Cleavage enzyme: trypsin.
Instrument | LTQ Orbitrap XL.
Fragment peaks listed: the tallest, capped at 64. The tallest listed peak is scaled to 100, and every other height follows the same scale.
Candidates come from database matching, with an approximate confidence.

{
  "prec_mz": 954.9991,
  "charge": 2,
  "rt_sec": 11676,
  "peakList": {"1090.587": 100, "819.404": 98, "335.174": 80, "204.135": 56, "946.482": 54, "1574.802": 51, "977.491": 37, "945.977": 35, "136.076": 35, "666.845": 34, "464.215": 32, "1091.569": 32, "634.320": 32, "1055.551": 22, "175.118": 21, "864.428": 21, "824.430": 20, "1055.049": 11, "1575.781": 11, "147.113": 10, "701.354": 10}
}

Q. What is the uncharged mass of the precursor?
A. First m/z − 1.00728, then × 2: 1907.984 Da.

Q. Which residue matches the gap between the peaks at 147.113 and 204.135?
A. A difference of 57.022 is observed; it matches glycine (G), residue mass 57.021.

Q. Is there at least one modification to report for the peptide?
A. None.

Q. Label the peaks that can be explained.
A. imm Y at 136.076, y1 at 147.113, y2 at 204.135, y3 at 335.174, y4 at 464.215, y6 at 634.320, b13 2+ at 666.845, b7 at 701.354, y8 at 819.404, b8 at 864.428, parent-H2O 2+ at 945.977, parent-NH3 2+ at 946.482, b9 at 977.491, b10 at 1090.587, b15 at 1574.802

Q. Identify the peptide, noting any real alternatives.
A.
* RASSVAEYLIGQGLEMGK	0.99

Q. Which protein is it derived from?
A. OmpA family protein (PP_1122, Q88NT2), residues 215 to 232.

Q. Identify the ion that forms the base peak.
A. The peak at m/z 1090.587 is b10: the first 10 residues (RASSVAEYLI), charge 1+.